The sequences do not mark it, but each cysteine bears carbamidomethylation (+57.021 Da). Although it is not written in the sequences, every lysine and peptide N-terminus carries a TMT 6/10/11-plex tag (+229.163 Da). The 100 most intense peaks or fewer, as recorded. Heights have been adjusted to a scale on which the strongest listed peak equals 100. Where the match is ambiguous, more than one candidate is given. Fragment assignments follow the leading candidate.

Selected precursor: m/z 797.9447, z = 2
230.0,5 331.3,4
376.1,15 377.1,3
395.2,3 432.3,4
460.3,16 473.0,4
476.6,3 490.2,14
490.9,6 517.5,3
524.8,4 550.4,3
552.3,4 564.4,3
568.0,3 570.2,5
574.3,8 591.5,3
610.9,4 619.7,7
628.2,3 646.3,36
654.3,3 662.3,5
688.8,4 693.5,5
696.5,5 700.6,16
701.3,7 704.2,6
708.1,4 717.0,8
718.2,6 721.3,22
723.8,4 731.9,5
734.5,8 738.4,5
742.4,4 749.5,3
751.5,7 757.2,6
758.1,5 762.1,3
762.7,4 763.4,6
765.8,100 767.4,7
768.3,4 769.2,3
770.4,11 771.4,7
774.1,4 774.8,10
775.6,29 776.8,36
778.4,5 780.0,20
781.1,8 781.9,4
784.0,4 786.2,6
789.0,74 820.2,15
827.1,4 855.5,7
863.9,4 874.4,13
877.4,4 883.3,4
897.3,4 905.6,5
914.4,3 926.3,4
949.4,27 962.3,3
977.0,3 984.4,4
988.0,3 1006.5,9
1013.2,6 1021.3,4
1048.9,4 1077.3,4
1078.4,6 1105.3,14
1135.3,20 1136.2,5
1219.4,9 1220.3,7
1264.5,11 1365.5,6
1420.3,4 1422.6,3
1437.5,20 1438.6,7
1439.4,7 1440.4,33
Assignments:
376.1	y1
490.2	y2
646.3	y4
775.6	y5
874.4	y6
1078.4	y8
1135.3	y9
1264.5	y10
331.3	b1
460.3	b2
574.3	b4
721.3	b5
820.2	b6
949.4	b7
1006.5	b8
1105.3	b9
1219.4	b10
628.2	y4-H2O
789.0	precursor-H2O^2
377.1	y1 M+1
1136.2	y9 M+1
1220.3	b10 M+1
Leading candidate: TEGGFVEGVNK (confident)
Modified residues: only the fixed ones | Share of listed intensity explained: 38% | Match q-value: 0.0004 | From protein: Bile salt-activated lipase (Cel, Q64285) | Taxon: Mus musculus | Observed mass: 1593.875 Da | Peptide ends: one end was not made by the enzyme | Residues whose order the peaks leave open: none

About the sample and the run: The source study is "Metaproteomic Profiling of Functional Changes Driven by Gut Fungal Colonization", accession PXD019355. The analysed material came from Mus musculus. Sample conditions: material: jejunal tissue. The peptides come from proteins digested with trypsin. Fragmentation was carried out by CID, with Orbitrap Fusion Lumos as the instrument. MS2 resolution: low (0.5 m/z tolerance).